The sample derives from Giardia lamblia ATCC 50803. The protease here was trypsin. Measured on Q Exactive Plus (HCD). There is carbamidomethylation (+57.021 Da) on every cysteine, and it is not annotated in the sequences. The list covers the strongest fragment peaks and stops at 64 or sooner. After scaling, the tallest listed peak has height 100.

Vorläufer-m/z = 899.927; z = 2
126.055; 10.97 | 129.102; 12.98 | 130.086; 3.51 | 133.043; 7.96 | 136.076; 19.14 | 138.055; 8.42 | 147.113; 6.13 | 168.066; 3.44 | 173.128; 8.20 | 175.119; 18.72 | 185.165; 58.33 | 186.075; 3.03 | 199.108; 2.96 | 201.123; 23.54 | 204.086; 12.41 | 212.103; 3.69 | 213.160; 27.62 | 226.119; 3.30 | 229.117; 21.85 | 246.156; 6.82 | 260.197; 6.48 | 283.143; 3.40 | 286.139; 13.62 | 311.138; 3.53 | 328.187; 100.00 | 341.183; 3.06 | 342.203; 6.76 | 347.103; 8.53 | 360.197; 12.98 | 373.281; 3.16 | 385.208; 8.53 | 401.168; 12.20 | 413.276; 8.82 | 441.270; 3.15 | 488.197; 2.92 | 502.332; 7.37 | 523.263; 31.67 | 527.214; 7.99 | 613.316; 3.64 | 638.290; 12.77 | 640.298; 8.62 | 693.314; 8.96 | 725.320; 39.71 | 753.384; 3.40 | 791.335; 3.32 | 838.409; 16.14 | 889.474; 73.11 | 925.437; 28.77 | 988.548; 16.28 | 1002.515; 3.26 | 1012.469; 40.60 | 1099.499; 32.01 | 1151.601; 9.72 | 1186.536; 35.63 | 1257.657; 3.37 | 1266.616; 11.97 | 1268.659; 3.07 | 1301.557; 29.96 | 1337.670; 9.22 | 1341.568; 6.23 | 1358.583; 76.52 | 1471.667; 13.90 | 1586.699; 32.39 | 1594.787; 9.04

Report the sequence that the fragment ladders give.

The precursor at m/z 899.927 with charge 2+ has a neutral mass of 1797.839 Da.

The y series goes from the C-terminus, and its starting value is water plus a proton (19.018):
y1 175.119: +156.101 = R
y2 246.156: +71.037 = A
y3 360.197: +114.041 = N
y4 523.263: +163.066 = Y
y5 638.290: +115.027 = D
y6 725.320: +87.030 = S
y7 838.409: +113.089 = L/I
y8 925.437: +87.028 = S
y9 1012.469: +87.032 = S
y10 1099.499: +87.030 = S
y11 1186.536: +87.037 = S
y12 1301.557: +115.021 = D
y13 1358.583: +57.026 = G
y14 1471.667: +113.084 = L/I
y15 1586.699: +115.032 = D
Step from the final y ion to the whole peptide (MH+): 212.15 = perhaps L/I + V (order unknown)

b ladder, read from the N-terminal end, beginning with a proton (1.007):
b2 213.160: +212.153 = perhaps L/I + V (order unknown)
b3 328.187: +115.027 = D
b4 441.270: +113.083 = L/I
b6 613.316: +172.046 = perhaps D + G (order unknown)

Partial sequence: [212.153 Da]DLGDSSSSLSDYNAR. Read L as L or I.

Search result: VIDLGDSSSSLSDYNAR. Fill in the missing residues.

The gap of 212.153 is VI, calculated 212.152.
The whole peptide comes to 1797.838 Da, against 1797.839 measured.

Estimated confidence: 0.99
Fragment assignments: b3 (328.187), y13 (1358.583), a2 (185.165), y9 (1012.469), y6 (725.320), y11 (1186.536), y15 (1586.699), y10 (1099.499), y4 (523.263), y12 (1301.557), y8 (925.437), b2 (213.160), int SL (201.123), int ID (229.117), immonium Y (136.076), y1 (175.119), y7 (838.409), y14 (1471.667), int DLG (286.139), y3 (360.197), y5 (638.290), int DLGD (401.168), a4 (413.276), int SL-CO (173.128), y2 (246.156), int IDL (342.203), b6 (613.316), b4 (441.270)